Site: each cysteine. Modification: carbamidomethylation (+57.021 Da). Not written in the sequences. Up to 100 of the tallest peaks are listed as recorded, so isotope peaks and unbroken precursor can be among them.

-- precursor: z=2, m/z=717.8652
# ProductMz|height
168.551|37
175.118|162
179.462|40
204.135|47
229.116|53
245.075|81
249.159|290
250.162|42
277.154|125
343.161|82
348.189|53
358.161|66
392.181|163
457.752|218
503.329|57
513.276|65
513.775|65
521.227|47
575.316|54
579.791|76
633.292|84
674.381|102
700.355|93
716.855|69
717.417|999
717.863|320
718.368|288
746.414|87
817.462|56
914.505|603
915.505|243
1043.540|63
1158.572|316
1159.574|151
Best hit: YLDEPAQDTVKR
ID confidence: confident
Also possible: nothing close
Modifications: none; Chemical formula: C62H99N17O22; Precursor mass error: +0.5 ppm; Matched intensity: 68%; Neutral mass: 1433.716 Da
Fragment ions: y1 175.118; y4 503.329; y6 746.414; y8 914.505; y8++ 457.752; y9 1043.540; y10 1158.572; y10++ 579.791; b2 277.154; b3 392.181; b4 521.227; y9-H2O++ 513.276; a2 249.159; prec++ 717.863; internal LD 229.116; internal DE 245.075; internal LDE 358.161; a2 isotope 250.162; y9-H2O++ isotope 513.775; prec++ isotope 718.368; y8 isotope 915.505; y10 isotope 1159.574

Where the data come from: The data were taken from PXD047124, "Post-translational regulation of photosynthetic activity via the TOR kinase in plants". The specimen is from Nicotiana benthamiana. The study asks how TOR kinase regulates the chloroplast ppGpp synthase RSH3. Proteomic runs in Nicotiana benthamiana leaves test proximity labelling of proteins by TurboID-LST8 against a TurboID-YFP control (with or without co-expressed RSH3-GFP, 30 min or 2 h biotin). They also map phosphosites on immunoprecipitated RSH3 N-terminal region-GFP after TOR inhibition with AZD-8055 or a mock control. Experimental condition: material: leaf; treatment: biotin labelling; time: 2 h; extract: streptavidin enrichment of biotinylated proteins. Proteolysis: trypsin. Fragmentation by HCD; spectra measured on Q Exactive.